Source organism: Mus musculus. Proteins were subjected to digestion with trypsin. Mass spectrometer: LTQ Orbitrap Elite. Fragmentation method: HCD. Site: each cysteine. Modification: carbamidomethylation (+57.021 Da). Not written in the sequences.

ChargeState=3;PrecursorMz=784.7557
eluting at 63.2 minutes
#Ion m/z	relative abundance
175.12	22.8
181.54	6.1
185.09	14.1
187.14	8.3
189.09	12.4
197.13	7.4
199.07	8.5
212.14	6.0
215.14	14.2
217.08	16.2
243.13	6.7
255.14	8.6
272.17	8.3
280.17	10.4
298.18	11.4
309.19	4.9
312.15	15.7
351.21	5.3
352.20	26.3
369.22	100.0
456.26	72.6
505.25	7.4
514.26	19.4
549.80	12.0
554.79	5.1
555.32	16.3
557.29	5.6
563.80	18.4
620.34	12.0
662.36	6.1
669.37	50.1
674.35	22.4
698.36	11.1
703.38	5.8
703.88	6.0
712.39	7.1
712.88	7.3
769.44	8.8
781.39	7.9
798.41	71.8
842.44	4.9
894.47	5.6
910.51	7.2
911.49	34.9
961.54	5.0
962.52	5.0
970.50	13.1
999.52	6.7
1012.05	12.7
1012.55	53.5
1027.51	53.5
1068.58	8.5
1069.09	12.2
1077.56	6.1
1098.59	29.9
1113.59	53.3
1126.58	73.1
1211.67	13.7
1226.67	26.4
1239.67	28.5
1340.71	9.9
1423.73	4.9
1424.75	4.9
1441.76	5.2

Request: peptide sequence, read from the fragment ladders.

The precursor sits at m/z 784.7557 with charge 3+, so the neutral mass is 2351.245 Da.

y ladder (C-terminus first), start = water + proton (19.018):
y1 175.12: +156.10 = R
y2 272.17: +97.05 = P
y3 369.22: +97.05 = P
y4 456.26: +87.04 = S
y5 555.32: +99.06 = V
y6 669.37: +114.05 = N
y7 798.41: +129.04 = E
y8 911.49: +113.08 = L/I
y9 1012.55: +101.06 = T
y10 1113.59: +101.04 = T
y11 1226.67: +113.08 = L/I
The gap from the last y ion to the whole peptide (MH+) is 1125.58, which corresponds to a gap, not read here

In the b series, reading runs from the N-terminus and begins at a proton (1.007):
b2 217.08: +216.07 = possibly D + T, or E + S
b? 674.35: +457.27 = a gap, not read here
b? 842.44: +168.09 = possibly A + P
b? 970.50: +128.06 = Q
b? 1027.51: +57.01 = G
b? 1126.58: +99.07 = V
b? 1239.67: +113.09 = L/I
b? 1340.71: +101.04 = T
b? 1441.76: +101.05 = T

Combined: [216.07 Da][457.27 Da][168.09 Da]QGVLTTLENVSPPR. These steps give only the mass of each gap. Mass does not tell L from I, so L stands for either.

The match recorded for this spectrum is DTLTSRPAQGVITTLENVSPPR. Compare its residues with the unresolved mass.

DT weighs 216.075, for the gap of 216.07.
LTSR weighs 457.265, for the gap of 457.27.
PA weighs 168.090, for the gap of 168.09.
The whole peptide comes to 2351.244 Da, against 2351.245 measured.

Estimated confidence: 0.99
Ions assigned:
y3+: 369.22
b11+: 1126.58
y4+: 456.26
y7+: 798.41
y9+: 1012.55
b10+: 1027.51
y10+: 1113.59
y6+: 669.37
y8+: 911.49
a11+: 1098.59
b12+: 1239.67
y11+: 1226.67
y3-NH3+: 352.20
y1+: 175.12
b6+: 674.35
b10++: 514.26
b11++: 563.80
y5+: 555.32
b2+: 217.08
b3-H2O+: 312.15
internal-TL: 215.14
internal-SP: 185.09
a12+: 1211.67
b9+: 970.50
y19++: 1012.05
a2+: 189.09
b12++: 620.34
b13+: 1340.71
y2-NH3+: 255.14
y20++: 1068.58
b2-H2O+: 199.07
internal-TL-CO: 187.14
y2+: 272.17
b10-H2O++: 505.25
internal-TL-H2O: 197.13
b14-NH3++: 712.88
internal-LE: 243.13
a10+: 999.52
y8-NH3+: 894.47
y3-H2O+: 351.21
b14+: 1441.76
b11-H2O++: 554.79
b8+: 842.44